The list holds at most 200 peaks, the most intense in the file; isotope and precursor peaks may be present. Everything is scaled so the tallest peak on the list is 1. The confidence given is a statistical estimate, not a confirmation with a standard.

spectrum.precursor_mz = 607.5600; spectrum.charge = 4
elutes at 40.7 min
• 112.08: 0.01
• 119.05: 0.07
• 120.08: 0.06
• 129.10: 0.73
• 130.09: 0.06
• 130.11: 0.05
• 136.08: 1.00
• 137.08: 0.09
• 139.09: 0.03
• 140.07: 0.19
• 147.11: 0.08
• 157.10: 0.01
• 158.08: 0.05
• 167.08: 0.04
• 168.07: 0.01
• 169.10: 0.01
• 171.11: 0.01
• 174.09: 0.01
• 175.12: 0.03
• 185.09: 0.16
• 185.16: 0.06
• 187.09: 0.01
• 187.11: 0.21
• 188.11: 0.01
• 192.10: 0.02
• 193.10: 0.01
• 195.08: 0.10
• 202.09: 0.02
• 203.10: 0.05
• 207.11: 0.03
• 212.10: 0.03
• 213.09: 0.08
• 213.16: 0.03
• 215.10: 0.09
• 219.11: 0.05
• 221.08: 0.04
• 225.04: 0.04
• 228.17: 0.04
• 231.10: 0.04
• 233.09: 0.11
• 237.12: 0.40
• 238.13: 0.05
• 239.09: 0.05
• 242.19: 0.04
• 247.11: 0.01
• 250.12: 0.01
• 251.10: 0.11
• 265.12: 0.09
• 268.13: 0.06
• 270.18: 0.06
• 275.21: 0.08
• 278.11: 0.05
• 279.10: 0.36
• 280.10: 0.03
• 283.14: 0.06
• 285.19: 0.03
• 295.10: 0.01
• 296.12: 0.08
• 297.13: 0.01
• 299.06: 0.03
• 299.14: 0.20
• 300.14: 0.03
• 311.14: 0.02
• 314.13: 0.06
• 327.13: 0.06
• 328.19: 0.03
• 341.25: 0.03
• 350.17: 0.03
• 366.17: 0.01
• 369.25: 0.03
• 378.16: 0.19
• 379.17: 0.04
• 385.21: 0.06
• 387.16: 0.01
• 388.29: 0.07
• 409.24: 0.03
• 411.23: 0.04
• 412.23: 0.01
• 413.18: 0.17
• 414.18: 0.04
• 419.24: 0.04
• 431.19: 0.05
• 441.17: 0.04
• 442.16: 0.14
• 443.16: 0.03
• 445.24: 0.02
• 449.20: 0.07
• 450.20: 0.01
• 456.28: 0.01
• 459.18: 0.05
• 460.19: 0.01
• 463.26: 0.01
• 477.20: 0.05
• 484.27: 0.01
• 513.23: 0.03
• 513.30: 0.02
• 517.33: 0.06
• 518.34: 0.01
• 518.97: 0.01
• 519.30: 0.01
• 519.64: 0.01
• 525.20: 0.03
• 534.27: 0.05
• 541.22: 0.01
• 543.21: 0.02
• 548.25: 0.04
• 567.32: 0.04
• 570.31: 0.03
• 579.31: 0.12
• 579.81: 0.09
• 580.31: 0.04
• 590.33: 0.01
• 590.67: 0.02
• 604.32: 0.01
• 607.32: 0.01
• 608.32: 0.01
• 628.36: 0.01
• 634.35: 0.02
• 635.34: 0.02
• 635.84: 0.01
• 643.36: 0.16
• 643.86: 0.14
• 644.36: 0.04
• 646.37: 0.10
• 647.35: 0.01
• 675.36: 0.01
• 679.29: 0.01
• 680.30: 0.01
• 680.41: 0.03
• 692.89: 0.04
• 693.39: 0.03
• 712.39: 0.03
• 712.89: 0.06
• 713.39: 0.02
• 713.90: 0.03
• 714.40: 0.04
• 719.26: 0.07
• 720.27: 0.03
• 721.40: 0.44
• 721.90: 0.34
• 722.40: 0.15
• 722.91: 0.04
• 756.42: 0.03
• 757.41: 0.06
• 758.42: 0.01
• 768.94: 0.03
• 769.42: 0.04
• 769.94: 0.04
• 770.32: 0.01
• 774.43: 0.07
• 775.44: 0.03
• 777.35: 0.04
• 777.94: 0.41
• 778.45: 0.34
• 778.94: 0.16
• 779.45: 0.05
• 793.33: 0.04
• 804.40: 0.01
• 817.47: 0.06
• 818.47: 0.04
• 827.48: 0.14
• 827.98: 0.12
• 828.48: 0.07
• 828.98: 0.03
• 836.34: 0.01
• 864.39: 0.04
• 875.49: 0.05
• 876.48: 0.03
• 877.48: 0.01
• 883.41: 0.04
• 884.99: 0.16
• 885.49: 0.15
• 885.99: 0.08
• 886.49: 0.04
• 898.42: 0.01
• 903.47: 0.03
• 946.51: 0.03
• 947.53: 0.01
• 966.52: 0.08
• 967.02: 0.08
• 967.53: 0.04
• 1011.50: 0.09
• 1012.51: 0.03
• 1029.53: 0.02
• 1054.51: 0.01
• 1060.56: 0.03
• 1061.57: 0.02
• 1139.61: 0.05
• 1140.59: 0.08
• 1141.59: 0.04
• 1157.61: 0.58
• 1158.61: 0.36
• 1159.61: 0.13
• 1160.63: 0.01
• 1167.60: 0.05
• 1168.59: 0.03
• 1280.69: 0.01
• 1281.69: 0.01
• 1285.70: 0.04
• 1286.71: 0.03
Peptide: ETTYYDVLGVKPNATQEELKK via the M+1 peak, probability 0.90
Mods: none | Formula: C108H172N26O37 | Intensity explained: 76% | Cleavages seen: 18 of 20 | Taxon: Homo sapiens | Order taken from the database: E1-T2, T3-Y4
Ions assigned: 129.10 [y1-H2O], 130.09 [y1-NH3], 130.11 [y1-H2O 13C], 136.08 [immonium Y], 137.08 [immonium Y 13C], 147.11 [y1], 157.10 [internal GV], 171.11 [internal LG], 185.16 [internal VL-CO], 187.11 [internal DV-CO], 188.11 [internal DV-CO 13C], 203.10 [a2], 212.10 [internal PN], 213.09 [b2-H2O], 213.16 [internal VL], 215.10 [internal DV], 228.17 [internal VK], 231.10 [b2], 237.12 [internal TY-CO], 238.13 [internal TY-CO 13C], 242.19 [internal LK], 247.11 [internal TY-H2O], 251.10 [internal YD-CO], 265.12 [internal TY], 270.18 [internal VLG], 275.21 [y2], 279.10 [internal YD], 280.10 [internal YD 13C], 283.14 [internal PNA], 285.19 [internal GVK], 299.14 [internal YY-CO], 300.14 [internal YY-CO 13C], 314.13 [b3-H2O], 327.13 [internal YY], 328.19 [internal DVL], 369.25 [internal VLGV], 378.16 [internal YDV], 379.17 [internal YDV 13C], 385.21 [internal DVLG], 388.29 [y3], 411.23 [internal KPNA], 412.23 [internal KPNA 13C], 442.16 [internal YYD], 443.16 [internal YYD 13C], 477.20 [b4-H2O], 517.33 [y4], 518.97 [y14³⁺], 519.30 [y14³⁺ 13C], 543.21 [internal TYYD], 570.31 [y10-H2O²⁺], 579.31 [y10²⁺], 579.81 [y10²⁺ 13C], 580.31 [y10²⁺ 13C2], 590.33 [y16³⁺], 590.67 [y16³⁺ 13C], 634.35 [y11-H2O²⁺], 643.36 [y11²⁺], 643.86 [y11²⁺ 13C], 644.36 [y11²⁺ 13C2], 646.37 [y5], 692.89 [y12²⁺], 693.39 [y12²⁺ 13C], 712.39 [y13-H2O²⁺], 712.89 [y13-H2O²⁺ 13C], 713.39 [y13-H2O²⁺ 13C2], 721.40 [y13²⁺], 721.90 [y13²⁺ 13C], 722.40 [y13²⁺ 13C2], 722.91 [y13²⁺ 13C3], 756.42 [y6-H2O], 757.41 [y6-NH3], 768.94 [y14-H2O²⁺], 769.42 [y14-NH3²⁺], 774.43 [y6], 775.44 [y6 13C], 777.94 [y14²⁺], 778.45 [y14²⁺ 13C], 778.94 [y14²⁺ 13C2], 779.45 [y14²⁺ 13C3], 827.48 [y15²⁺], 827.98 [y15²⁺ 13C], 828.48 [y15²⁺ 13C2], 828.98 [y15²⁺ 13C3], 875.49 [y7], 876.48 [y7 13C], 877.48 [y7 13C2], 884.99 [y16²⁺], 885.49 [y16²⁺ 13C], 885.99 [y16²⁺ 13C2], 886.49 [y16²⁺ 13C3], 946.51 [y8], 966.52 [y17²⁺], 967.02 [y17²⁺ 13C], 967.53 [y17²⁺ 13C2], 1060.56 [y9], 1061.57 [y9 13C], 1139.61 [y10-H2O], 1140.59 [y10-NH3], 1157.61 [y10], 1158.61 [y10 13C], 1159.61 [y10 13C2], 1160.63 [y10 13C3], 1285.70 [y11], 1286.71 [y11 13C]

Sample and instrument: The sample analysed here came from Homo sapiens. For digestion, trypsin was used. Ions fragmented via HCD.